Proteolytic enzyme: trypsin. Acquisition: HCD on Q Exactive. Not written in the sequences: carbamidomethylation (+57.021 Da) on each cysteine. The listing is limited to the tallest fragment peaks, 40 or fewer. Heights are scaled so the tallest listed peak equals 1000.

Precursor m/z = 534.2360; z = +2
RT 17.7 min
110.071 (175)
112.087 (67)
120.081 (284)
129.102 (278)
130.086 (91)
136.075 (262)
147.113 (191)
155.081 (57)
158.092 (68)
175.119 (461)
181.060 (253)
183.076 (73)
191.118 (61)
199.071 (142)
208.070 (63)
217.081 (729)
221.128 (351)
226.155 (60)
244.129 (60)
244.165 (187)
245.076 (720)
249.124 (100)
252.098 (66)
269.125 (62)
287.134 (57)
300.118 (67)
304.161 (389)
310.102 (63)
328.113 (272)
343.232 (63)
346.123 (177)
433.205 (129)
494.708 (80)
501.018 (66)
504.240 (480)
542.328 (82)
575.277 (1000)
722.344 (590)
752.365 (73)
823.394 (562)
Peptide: DETFAAEER
Confidence: 0.99
Monoisotopic mass: 1066.4567 Da; Matched intensity: 71%; Bond coverage: 7 of 8; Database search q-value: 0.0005; Order taken from the database: D1-E2
Ions assigned:
175.12,y1 +R
304.16,y2 +E
433.21,y3 +E
504.24,y4 +A
575.28,y5 +A
722.34,y6 +F
823.39,y7 +T
245.08,b2 +DE
346.12,b3 +T
158.09,y1-NH3
287.13,y2-NH3
328.11,b3-H2O
217.08,a2
221.13,internal TF-CO
249.12,internal TF
112.09,imm(R-NH3)
120.08,imm(F)